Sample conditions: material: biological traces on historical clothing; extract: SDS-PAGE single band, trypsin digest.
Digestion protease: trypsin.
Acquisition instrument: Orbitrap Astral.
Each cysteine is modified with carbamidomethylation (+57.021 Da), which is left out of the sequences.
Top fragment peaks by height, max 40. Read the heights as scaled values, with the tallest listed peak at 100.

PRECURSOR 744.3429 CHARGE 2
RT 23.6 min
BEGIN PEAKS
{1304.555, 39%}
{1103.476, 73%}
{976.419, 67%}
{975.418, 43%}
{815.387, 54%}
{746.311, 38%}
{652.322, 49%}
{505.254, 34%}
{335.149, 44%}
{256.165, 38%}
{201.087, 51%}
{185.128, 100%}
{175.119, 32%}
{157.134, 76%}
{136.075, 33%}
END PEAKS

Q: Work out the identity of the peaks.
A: 175.119 y1 | 335.149 y2 | 505.254 y4 | 652.322 y5 | 815.387 y6 | 975.418 y7 | 1103.476 y8 | 185.128 b2 | 256.165 b3 | 157.134 a2 | 201.087 internal AE | 136.075 immonium Y

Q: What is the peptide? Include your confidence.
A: ALAEQCYFAVCR [99%]

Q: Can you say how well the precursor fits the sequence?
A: Against the calculated m/z of 744.3421, the error is +1.0 ppm.

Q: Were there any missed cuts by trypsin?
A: No site was missed.